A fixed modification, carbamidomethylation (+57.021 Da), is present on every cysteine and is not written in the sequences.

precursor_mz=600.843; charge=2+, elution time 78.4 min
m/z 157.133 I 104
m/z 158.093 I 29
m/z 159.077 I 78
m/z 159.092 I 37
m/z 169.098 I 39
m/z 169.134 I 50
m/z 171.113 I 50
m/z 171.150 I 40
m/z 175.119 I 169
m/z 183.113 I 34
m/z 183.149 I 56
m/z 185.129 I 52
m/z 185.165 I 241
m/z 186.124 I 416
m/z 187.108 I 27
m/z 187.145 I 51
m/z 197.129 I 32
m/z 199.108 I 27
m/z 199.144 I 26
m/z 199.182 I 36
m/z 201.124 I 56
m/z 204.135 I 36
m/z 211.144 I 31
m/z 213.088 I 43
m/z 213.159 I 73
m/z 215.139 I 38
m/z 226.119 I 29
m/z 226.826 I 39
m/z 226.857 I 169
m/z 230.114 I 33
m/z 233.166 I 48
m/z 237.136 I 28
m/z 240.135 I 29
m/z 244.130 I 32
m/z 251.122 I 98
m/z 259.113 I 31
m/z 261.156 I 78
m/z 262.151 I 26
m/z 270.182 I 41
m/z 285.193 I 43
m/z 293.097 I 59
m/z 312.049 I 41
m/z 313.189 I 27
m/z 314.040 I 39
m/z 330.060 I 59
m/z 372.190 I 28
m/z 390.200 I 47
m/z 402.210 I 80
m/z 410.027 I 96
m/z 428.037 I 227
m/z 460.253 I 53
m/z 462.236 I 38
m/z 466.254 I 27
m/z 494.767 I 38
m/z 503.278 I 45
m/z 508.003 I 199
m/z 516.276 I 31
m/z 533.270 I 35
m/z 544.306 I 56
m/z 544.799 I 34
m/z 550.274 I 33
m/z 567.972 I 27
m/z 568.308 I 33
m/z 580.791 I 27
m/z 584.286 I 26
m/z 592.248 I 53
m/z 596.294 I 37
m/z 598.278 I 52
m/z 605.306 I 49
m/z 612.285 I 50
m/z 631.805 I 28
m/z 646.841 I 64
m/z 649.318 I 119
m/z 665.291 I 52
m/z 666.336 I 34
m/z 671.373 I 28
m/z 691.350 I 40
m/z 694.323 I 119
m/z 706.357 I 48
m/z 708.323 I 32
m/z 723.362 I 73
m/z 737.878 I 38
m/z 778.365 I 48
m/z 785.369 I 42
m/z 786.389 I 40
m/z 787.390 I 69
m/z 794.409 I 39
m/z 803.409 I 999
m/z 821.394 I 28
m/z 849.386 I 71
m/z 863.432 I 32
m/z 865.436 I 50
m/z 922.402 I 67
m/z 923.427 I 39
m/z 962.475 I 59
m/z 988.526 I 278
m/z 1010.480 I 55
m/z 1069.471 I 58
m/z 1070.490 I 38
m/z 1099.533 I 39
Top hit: IVGKPTIMGER (0.99)
Mods: none | Share of listed intensity explained: 32% | Source protein: Methionine aminopeptidase (map, P0AE20) | Residues: 114-124 | Peptide ends: one end was not made by the enzyme | Order not shown by the fragments: I7-E10
Assigned peaks:
* 158.09 = y1-NH3
* 175.12 = y1
* 185.17 = a2
* 213.16 = b2
* 270.18 = b3
* 285.19 = int(VGK)
* 402.21 = y7²⁺
* 466.25 = y8²⁺
* 494.77 = y9²⁺
* 544.31 = y10²⁺
* 605.31 = y5
* 706.36 = y6
* 786.39 = y7-NH3
* 803.41 = y7
* 988.53 = y9

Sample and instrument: Sample species: Escherichia coli. Experimental condition: material: cells. Cleaved with trypsin. Precursors were fragmented using HCD.